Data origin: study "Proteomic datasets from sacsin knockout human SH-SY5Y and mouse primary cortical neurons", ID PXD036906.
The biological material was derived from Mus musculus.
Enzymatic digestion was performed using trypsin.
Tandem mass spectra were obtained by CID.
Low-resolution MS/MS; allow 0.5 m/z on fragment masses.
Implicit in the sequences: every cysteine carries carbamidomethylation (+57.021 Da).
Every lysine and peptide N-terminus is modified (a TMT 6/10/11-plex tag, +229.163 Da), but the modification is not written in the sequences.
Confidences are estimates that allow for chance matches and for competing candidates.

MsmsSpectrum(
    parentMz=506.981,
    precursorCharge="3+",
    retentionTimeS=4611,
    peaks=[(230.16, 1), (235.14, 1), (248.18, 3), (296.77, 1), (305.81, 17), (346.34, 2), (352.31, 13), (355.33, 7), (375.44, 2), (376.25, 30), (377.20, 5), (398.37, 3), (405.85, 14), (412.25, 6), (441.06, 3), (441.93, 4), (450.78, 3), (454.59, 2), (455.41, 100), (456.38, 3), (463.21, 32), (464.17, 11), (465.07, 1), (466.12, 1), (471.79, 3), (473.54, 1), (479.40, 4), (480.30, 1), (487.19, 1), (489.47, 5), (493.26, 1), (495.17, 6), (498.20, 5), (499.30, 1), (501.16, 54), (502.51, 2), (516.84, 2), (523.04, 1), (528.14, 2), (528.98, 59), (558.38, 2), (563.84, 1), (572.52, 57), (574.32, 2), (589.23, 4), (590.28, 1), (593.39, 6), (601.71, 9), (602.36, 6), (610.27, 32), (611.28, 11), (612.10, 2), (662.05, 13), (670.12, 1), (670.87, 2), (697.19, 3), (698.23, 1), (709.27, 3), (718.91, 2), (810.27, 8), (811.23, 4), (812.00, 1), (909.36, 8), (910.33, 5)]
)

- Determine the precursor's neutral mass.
  Applying (m/z − 1.00728) × 3 yields 1517.921 Da.

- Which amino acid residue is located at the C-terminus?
  Lysine, i.e. K.

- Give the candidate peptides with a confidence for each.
  * QLPEIVFSK (confidence 98%)

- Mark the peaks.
  376.25 is y1, 463.21 is y2, 610.27 is y3, 305.81 is y3^2, 709.27 is y4, 355.33 is y4^2, 697.19 is b4, 810.27 is b5, 405.85 is b5^2, 909.36 is b6, 455.41 is b6^2, 528.98 is b7^2, 572.52 is b8^2, 501.16 is prec-18^3, 377.20 is y1 isotope, 464.17 is y2 isotope, 611.28 is y3 isotope, 698.23 is b4 isotope, 811.23 is b5 isotope, 910.33 is b6 isotope

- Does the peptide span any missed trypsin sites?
  None were missed.

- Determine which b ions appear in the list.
  b4, b5, b6, b7 and b8.

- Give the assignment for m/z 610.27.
  m/z 610.27 is labelled y3, which refers to the last 3 residues (FSK), charge 1+.

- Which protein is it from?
  Protein GPR107 (Gpr107, Q8BUV8), residues 139 to 147.